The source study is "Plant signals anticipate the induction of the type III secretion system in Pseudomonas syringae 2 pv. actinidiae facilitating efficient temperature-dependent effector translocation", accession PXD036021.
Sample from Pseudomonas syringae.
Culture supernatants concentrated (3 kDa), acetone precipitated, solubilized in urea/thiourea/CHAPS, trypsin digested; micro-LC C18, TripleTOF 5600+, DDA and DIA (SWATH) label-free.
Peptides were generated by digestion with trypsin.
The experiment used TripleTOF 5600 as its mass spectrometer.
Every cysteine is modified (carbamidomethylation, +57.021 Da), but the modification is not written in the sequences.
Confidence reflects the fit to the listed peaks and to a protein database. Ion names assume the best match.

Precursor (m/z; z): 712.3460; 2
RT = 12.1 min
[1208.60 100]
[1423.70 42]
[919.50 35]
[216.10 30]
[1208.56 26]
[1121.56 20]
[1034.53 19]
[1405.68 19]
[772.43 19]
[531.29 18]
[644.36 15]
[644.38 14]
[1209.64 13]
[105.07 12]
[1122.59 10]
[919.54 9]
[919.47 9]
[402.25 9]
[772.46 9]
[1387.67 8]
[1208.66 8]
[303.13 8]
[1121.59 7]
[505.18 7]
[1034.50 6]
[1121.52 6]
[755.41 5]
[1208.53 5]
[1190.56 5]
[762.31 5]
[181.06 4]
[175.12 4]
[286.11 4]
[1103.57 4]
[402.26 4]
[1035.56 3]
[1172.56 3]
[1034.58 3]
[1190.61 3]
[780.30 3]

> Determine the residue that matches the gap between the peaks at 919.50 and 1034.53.
The spacing comes out at 115.03. That corresponds to aspartate (D), residue mass 115.03.

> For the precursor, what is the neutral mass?
The value is 1422.677 Da, the product of (m/z − 1.00728) and 2.

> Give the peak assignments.
y10: 1208.60
y7: 919.50
b2: 216.10
y9: 1121.56
y8: 1034.53
y6: 772.43
y4: 531.29
y5: 644.38
y3: 402.25
b3: 303.13
b5: 505.18
y6-NH3: 755.41
y10-H2O: 1190.56
b7-H2O: 762.31
y1: 175.12

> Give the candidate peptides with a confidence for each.
  SQSSDFQLENLR	secure

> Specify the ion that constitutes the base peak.
The m/z 1208.60 peak is y10, meaning the last 10 residues (SSDFQLENLR), charge 1+.

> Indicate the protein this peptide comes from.
Pyrroloquinoline quinone biosynthesis protein PqqE (YA0595_09080, A0AAW4DUM6), residues 41 to 52 (other genes whose proteins hold it: 8).

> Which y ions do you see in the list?
y1, y3, y4, y5, y6, y7, y8, y9 and y10.

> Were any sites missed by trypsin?
Missed cleavages: none.